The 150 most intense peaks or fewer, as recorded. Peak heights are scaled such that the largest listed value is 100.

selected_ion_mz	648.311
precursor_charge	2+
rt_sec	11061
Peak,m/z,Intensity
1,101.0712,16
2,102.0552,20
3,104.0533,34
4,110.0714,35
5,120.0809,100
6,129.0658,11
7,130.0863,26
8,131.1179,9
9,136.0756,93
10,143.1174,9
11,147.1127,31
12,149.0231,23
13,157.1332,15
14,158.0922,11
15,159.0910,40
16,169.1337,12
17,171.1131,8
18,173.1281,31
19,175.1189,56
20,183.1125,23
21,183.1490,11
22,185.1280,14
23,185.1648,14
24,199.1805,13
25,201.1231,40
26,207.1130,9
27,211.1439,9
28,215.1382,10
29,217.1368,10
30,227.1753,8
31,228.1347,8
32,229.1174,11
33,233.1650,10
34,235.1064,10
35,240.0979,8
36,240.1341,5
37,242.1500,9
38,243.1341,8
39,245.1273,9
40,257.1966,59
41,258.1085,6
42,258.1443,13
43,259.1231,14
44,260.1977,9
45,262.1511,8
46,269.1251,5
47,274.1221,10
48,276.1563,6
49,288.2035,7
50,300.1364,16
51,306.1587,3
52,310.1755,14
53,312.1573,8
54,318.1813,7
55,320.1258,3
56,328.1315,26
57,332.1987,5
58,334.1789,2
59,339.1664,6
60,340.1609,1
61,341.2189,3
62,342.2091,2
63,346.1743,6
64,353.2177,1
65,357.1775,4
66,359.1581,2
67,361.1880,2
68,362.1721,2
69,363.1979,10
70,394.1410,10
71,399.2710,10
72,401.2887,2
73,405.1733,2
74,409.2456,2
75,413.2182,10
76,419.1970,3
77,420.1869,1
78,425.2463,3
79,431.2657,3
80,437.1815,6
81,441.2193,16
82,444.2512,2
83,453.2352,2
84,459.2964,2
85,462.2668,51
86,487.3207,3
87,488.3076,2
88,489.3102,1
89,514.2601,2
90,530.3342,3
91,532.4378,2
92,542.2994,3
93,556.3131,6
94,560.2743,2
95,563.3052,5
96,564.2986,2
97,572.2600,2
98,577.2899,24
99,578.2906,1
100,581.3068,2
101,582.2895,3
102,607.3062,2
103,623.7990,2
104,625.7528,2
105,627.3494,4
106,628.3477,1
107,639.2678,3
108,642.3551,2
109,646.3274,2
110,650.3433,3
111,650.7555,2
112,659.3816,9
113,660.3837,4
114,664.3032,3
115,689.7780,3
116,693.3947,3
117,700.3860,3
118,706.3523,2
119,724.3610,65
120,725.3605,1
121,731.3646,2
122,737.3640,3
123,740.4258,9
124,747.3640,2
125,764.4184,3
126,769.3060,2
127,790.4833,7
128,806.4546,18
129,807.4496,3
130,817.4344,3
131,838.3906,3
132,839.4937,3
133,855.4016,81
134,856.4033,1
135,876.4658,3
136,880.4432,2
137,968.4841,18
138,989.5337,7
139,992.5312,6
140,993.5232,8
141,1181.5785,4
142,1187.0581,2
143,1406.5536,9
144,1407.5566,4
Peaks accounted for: 175.1189 (y1); 262.1511 (y2); 363.1979 (y3); 462.2668 (y4); 577.2899 (y5); 724.3610 (y6); 855.4016 (y7); 968.4841 (y8); 328.1315 (b3); 441.2193 (b4); 572.2600 (b5); 158.0922 (y1-NH3); 245.1273 (y2-NH3); 346.1743 (y3-NH3); 444.2512 (y4-H2O); 706.3523 (y6-H2O); 419.1970 (y7-H2O²⁺); 300.1364 (a3); 413.2182 (a4); 362.1721 (internal FDV); 394.1410 (internal MFD); 104.0533 (imm(M)); 120.0809 (imm(F)); 578.2906 (y5 13C); 725.3605 (y6 13C); 856.4033 (y7 13C)
What it could be: {"C(pyrocam)AIIMFDVTSR": "70%"}

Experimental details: This sample is of Schistosoma mansoni origin. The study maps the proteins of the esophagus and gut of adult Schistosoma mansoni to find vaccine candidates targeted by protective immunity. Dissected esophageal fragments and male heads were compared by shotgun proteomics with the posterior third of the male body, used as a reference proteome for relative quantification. Conditions of this sample: material: male posterior third (back end); time: adult, 45 days after mouse infection; sex: male. Enzyme used for proteolysis: trypsin.